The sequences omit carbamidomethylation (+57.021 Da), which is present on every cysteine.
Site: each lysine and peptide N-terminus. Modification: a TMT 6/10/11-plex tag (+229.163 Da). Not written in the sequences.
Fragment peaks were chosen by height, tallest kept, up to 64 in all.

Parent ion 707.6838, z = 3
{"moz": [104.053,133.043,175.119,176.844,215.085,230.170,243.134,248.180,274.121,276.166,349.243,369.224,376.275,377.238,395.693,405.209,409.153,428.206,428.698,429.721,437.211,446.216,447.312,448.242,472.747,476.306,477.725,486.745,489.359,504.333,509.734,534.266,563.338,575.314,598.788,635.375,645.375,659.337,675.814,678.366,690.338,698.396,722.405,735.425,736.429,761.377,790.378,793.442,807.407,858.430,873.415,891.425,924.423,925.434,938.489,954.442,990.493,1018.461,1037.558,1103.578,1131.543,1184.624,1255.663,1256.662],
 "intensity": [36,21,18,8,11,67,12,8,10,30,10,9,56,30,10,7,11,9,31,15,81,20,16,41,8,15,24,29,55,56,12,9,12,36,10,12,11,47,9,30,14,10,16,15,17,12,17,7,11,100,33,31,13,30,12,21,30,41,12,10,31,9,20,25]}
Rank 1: SMPNMTVICPADAVETR
Match confidence: 0.99
PTMs: only the fixed ones; Chemical formula: C85[13C]4H150N23[15N]O29S3; Backbone bonds with an ion: 13 of 16; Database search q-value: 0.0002; Measured neutral mass: 2120.030 Da; Stretches of unproven order: S1-M2, P3-N4, A13-V14
Identified fragments:
mz,ion
175.119,y1
276.166,y2
405.209,y3
575.314,y5
690.338,y6
761.377,y7
858.430,y8
429.721,y8^2+
1018.461,y9
509.734,y9^2+
1131.543,y10
448.242,b2
659.337,b4
790.378,b5
891.425,b6
990.493,b7
1103.578,b8
873.415,b6-H2O
104.053,immonium M
133.043,immonium C(cam)
230.170,whole tag

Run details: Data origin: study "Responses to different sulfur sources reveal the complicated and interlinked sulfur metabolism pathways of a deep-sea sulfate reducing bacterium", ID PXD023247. Source species: Oceanidesulfovibrio marinus. Recorded for this sample: run type: fraction series; strain: CS1; material: cells. Protease used: trypsin. Instrument: Q Exactive Plus; fragmentation: HCD.